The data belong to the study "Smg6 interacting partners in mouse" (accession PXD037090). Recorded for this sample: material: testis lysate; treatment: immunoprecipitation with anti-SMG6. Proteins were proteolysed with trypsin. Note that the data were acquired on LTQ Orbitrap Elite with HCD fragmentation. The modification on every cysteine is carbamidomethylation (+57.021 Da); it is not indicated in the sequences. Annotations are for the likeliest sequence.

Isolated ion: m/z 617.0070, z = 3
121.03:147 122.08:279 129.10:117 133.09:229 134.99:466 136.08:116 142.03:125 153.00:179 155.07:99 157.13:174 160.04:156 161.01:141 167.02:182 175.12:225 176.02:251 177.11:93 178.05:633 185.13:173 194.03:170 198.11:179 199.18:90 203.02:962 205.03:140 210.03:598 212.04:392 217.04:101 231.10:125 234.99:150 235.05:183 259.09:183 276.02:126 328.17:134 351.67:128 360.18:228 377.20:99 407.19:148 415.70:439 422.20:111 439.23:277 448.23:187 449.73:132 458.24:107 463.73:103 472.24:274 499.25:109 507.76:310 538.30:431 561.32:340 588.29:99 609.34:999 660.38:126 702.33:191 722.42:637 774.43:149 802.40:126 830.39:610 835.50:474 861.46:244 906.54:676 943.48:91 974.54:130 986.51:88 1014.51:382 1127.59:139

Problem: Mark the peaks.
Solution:
175.12	y1
439.23	y3
538.30	y4
609.34	y5
722.42	y6
835.50	y7
906.54	y8
328.17	b3
588.29	b5
702.33	b6
351.67	b6^2+
830.39	b7
415.70	b7^2+
943.48	b8
472.24	b8^2+
1014.51	b9
507.76	b9^2+
1127.59	b10
422.20	y3-17
407.19	b7-17^2+
463.73	b8-17^2+
499.25	b9-17^2+
802.40	a7
157.13	int LA-28
185.13	int LA
136.08	Y immonium

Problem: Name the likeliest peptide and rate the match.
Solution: NGRPYNQLALLAVYTR
ID confidence: 0.99

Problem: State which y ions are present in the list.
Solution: y1, y3, y4, y5, y6, y7 and y8.